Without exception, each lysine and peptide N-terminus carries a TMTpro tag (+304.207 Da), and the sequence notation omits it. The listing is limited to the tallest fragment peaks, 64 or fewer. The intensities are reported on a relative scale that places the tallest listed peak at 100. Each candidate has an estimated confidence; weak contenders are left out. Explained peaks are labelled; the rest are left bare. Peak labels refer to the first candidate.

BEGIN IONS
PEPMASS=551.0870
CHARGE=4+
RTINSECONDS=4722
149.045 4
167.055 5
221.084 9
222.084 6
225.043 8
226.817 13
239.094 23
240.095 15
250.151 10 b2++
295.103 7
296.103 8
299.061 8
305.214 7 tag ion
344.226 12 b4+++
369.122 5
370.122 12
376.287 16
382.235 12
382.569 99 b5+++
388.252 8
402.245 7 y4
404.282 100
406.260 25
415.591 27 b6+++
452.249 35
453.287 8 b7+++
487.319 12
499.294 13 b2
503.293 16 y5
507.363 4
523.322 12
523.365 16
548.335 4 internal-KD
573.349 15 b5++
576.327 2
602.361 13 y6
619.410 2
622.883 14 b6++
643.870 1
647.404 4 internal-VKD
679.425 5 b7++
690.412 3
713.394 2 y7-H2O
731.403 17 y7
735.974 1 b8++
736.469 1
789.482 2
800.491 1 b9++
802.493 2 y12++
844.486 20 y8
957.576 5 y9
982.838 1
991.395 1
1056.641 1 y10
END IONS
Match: GHVKDVILEVTGGIR
Confidence: 0.99
Chemical formula: C86[13C]14H171N23[15N]4O27
Matched intensity: 45%
Backbone bonds with an ion: 10 of 14
Observed mass: 2200.319 Da
Order taken from the database: G1-H2, G12-R15

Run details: The sample is from Bdellovibrio bacteriovorus HD100. Protein cleavage by trypsin. Note that the instrument was Orbitrap Fusion Lumos.